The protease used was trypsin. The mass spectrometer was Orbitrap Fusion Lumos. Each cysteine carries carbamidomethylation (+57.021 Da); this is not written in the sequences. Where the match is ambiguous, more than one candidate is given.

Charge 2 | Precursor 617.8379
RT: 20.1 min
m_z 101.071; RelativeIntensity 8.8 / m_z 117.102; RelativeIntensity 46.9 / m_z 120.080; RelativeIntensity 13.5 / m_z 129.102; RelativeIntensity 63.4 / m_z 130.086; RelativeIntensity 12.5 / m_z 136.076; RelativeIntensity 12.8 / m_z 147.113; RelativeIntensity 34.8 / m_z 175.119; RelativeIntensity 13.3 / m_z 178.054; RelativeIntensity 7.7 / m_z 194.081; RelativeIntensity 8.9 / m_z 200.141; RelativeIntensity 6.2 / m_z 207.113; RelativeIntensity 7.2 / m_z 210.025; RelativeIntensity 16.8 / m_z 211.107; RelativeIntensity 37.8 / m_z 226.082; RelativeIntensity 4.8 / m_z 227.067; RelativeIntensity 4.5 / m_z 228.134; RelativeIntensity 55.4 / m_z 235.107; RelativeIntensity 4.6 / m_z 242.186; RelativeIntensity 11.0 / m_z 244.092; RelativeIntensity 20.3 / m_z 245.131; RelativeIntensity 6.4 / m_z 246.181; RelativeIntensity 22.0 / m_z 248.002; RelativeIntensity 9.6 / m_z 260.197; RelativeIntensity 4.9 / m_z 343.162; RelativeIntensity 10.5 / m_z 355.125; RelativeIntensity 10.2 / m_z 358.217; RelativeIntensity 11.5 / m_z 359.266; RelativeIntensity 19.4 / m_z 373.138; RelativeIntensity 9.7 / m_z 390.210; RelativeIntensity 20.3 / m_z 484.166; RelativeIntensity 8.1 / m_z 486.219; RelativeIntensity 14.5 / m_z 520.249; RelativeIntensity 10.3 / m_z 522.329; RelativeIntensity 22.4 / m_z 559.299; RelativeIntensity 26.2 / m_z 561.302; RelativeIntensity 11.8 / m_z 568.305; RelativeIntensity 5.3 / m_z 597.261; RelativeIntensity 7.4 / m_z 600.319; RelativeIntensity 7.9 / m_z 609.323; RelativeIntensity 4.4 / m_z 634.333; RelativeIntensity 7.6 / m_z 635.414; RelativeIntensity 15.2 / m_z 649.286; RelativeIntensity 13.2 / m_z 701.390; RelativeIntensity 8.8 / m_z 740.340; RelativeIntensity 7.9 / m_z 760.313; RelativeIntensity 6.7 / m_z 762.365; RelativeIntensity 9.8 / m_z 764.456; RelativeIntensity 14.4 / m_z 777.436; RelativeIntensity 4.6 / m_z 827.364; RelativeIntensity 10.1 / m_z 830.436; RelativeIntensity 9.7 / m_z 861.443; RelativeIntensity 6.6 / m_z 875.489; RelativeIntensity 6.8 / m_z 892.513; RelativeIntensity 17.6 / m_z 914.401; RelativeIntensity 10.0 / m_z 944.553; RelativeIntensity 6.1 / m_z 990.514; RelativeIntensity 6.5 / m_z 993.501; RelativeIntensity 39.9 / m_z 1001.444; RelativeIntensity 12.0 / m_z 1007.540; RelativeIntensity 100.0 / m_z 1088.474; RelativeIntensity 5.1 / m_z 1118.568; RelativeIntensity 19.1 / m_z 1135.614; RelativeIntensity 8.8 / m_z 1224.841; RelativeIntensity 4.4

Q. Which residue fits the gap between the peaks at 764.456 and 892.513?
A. Here the gap is 128.057, a match for glutamine (Q) with its residue mass of 128.059.

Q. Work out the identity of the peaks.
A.
101.071 Imm-Q
129.102 y_1-H2O
130.086 y_1-NH3
136.076 Imm-Y
147.113 y_1
200.141 a_2
211.107 b_2-NH3
228.134 b_2
244.092 int. QD
246.181 y_2
343.162 b_3
355.125 int. DQE-H2O
359.266 y_3
373.138 int. DQE
486.219 int. DQEL
522.329 y_4
559.299 y_9-H2O++
568.305 y_9++
609.323 precursor-NH3++
635.414 y_5
764.456 y_6
875.489 y_7-NH3
892.513 y_7
990.514 y_8-NH3
1007.540 y_8
1118.568 y_9-NH3

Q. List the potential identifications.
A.
  VQDQELYLVK (0.99)

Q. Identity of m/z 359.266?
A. The annotation at m/z 359.266 is y_3, which stands for the last 3 residues (LVK), charge 1+.

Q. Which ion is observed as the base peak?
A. The peak at m/z 1007.540 belongs to y_8, i.e. the last 8 residues (DQELYLVK), charge 1+.

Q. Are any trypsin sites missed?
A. Missed cleavages: none.

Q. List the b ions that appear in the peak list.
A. b2 and b3.